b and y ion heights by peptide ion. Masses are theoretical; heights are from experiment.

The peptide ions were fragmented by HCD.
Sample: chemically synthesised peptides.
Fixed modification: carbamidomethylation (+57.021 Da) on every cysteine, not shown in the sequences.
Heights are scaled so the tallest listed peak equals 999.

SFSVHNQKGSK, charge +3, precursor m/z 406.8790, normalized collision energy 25
147.113: 52 y1+;
235.108: 101 b2+;
291.166: 27 y3+;
322.140: 6 b3+;
331.185: 9 y6++;
399.714: 316 y7++;
419.261: 13 y4+;
449.249: 99 y8++;
492.765: 999 y9++;
547.320: 13 y5+;
566.299: 148 y10++;
661.363: 82 y6+;
798.422: 43 y7+

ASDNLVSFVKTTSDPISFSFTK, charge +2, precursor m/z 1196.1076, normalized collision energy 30
147.113: 57 y1+;
248.160: 182 y2+;
388.146: 175 b4+;
395.229: 141 y3+;
482.261: 290 y4+;
501.230: 419 b5+;
600.299: 173 b6+;
615.306: 26 y11++;
629.329: 137 y5+;
632.333: 27 b12++;
687.331: 57 b7+;
716.361: 339 y6+;
729.877: 19 y13++;
829.445: 31 y7+;
834.399: 95 b8+;
896.462: 115 y16++;
926.498: 999 y8+;
933.468: 105 b9+;
945.996: 75 y17++;
1002.538: 20 y18++;
1041.525: 87 y9+;
1059.560: 88 y19++;
1061.563: 24 b10+;
1128.557: 101 y10+;
1162.610: 89 b11+;
1229.605: 126 y11+;
1263.658: 45 b12+;
1330.652: 299 y12+;
1350.690: 23 b13+;
1458.747: 360 y13+;
1465.717: 333 b14+;
1557.816: 162 y14+;
1675.854: 49 b16+;
1704.884: 62 y15+;
1791.916: 189 y16+;
1890.985: 45 y17+

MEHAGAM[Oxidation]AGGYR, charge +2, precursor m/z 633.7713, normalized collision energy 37
175.119: 272 y1+;
261.090: 73 b2+;
398.149: 999 b3+;
435.200: 58 y9++;
452.225: 94 y4+;
503.730: 304 y10++;
523.262: 159 y5+;
526.208: 95 b5+;
597.245: 61 b6+;
670.298: 70 y6+;
744.280: 63 b7+;
798.356: 521 y8+;
869.393: 546 y9+;
1006.452: 66 y10+

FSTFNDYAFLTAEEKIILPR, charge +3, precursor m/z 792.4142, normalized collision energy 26
175.119: 161 y1+;
235.108: 232 b2+;
272.172: 169 y2+;
336.155: 65 b3+;
385.256: 76 y3+;
498.340: 51 y4+;
585.348: 63 y10++;
611.424: 59 y5+;
715.424: 340 y12++;
750.943: 454 y13++;
832.475: 633 y14++;
889.988: 531 y15++;
947.009: 999 y16++;
1020.544: 486 y17++;
1052.536: 120 b18++;
1071.068: 483 y18++;
1114.583: 175 y19++;
1169.689: 95 y10+

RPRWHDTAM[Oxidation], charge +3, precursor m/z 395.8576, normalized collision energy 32
166.053: 388 y1+;
205.635: 36 b3++;
237.090: 50 y2+;
254.161: 38 b2+;
367.204: 195 b5++;
424.717: 999 b6++;
475.241: 360 b7++;
510.760: 112 b8++

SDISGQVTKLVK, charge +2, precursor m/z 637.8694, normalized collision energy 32
147.113: 347 y1+;
203.066: 308 b2+;
246.181: 171 y2+;
316.150: 258 b3+;
359.265: 119 y3+;
403.182: 169 b4+;
408.271: 11 y7++;
436.782: 111 y8++;
458.740: 39 b9++;
460.204: 17 b5+;
480.298: 447 y9++;
487.360: 117 y4+;
536.840: 391 y10++;
588.262: 69 b6+;
588.408: 266 y5+;
594.353: 91 y11++;
687.331: 87 b7+;
687.476: 279 y6+;
788.378: 53 b8+;
815.535: 101 y7+;
872.556: 517 y8+;
916.473: 62 b9+;
959.588: 999 y9+;
1029.557: 184 b10+;
1072.672: 100 y10+;
1128.626: 98 b11+;
1187.699: 7 y11+

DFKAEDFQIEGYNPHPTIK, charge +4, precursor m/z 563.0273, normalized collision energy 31
147.113: 307 y1+;
260.197: 82 y2+;
263.103: 129 b2+;
298.182: 89 y5++;
346.708: 176 y6++;
391.198: 61 b3+;
403.730: 144 y7++;
423.559: 66 y11+++;
427.190: 98 b7++;
458.297: 646 y4+;
491.219: 137 b8++;
513.772: 538 y9++;
515.268: 56 y13+++;
578.293: 601 y10++;
591.277: 322 b5+;
595.356: 133 y5+;
620.304: 77 y16+++;
634.835: 575 y11++;
692.409: 697 y6+;
706.304: 999 b6+;
806.452: 270 y7+;
853.373: 308 b7+;
969.515: 77 y8+;
981.431: 314 b8+;
1026.537: 280 y9+;
1155.579: 71 y10+

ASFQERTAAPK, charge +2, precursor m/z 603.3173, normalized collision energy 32
147.113: 123 y1+;
159.076: 37 b2+;
244.166: 999 y2+;
306.145: 6 b3+;
315.203: 107 y3+;
322.198: 2 y6++;
360.177: 2 b6++;
386.240: 17 y4+;
386.719: 2 y7++;
410.701: 18 b7++;
434.203: 10 b4+;
446.220: 29 b8++;
450.749: 33 y8++;
481.738: 15 b9++;
487.287: 17 y5+;
524.283: 168 y9++;
530.265: 13 b10++;
563.246: 11 b5+;
567.799: 146 y10++;
643.389: 54 y6+;
719.347: 28 b6+;
772.431: 75 y7+;
820.395: 32 b7+;
891.432: 157 b8+;
900.490: 82 y8+;
962.469: 798 b9+;
1047.558: 41 y9+;
1059.522: 3 b10+;
1134.590: 6 y10+

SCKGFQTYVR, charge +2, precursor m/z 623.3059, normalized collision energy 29
175.119: 126 y1+;
248.070: 271 b2+;
274.187: 21 y2+;
376.165: 18 b3+;
433.186: 35 b4+;
437.251: 27 y3+;
499.775: 459 y8++;
538.298: 85 y4+;
579.790: 162 y9++;
666.357: 141 y5+;
813.425: 162 y6+;
870.447: 999 y7+;
998.542: 359 y8+;
1071.493: 23 b9+